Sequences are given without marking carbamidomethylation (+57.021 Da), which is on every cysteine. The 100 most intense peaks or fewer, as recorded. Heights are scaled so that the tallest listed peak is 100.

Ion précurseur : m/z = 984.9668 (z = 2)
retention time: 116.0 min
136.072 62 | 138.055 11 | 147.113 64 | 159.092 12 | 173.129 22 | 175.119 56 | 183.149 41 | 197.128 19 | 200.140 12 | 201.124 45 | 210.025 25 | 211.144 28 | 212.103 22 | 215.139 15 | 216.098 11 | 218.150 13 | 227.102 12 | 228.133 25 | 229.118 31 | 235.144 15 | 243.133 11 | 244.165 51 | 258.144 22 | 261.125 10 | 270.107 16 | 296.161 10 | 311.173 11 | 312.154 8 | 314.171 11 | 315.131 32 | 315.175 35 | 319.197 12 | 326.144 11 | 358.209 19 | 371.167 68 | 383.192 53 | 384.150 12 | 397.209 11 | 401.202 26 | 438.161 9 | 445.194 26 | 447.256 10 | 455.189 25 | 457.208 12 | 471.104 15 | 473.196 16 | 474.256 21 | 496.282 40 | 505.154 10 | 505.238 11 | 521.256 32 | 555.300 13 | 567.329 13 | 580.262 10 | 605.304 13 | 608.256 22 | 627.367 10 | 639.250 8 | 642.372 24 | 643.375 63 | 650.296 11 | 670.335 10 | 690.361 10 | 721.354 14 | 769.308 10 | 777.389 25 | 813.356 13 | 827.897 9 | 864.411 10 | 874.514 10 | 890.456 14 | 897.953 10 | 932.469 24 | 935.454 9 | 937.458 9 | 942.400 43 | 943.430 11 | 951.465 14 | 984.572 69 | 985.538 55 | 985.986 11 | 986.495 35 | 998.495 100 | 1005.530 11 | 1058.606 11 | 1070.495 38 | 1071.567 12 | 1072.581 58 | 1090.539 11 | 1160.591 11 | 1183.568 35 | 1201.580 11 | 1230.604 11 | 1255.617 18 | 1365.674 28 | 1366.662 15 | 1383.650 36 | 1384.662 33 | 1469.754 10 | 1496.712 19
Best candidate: NAESAIEALKEYESDTAK [good]
Molecular formula: C83H133N21O34; Monoisotopic mass: 1967.9324 Da; Error: -6.8 ppm; Share of listed intensity explained: 25%; Protein: Calcium-transporting ATPase (SMA1, Q27779); Taxon: Schistosoma mansoni; Precursor neutral mass: 1967.919 Da; Residues the ladder does not order: N1-E3, S4-A5, E7-A8, S14-D15
Peak identities:
y1 147.113
y2 218.150
y3 319.197
y5 521.256
y6 650.296
y7 813.356
y8 942.400
y9 1070.495
y10 1183.568
y12 1383.650
y13 1496.712
y15^2 827.897
b3 315.131
b5 473.196
y2-H2O 200.140
y2-NH3 201.124
y12-H2O 1365.674
b4-H2O 384.150
b5-H2O 455.189
internal-AIE-H2O 296.161
internal-AIE 314.171
internal-ESAI 401.202
y12 13C 1384.662

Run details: Sample from Schistosoma mansoni. Conditions of this sample: material: male head; time: adult, 45 days after mouse infection; sex: male. enzyme=trypsin.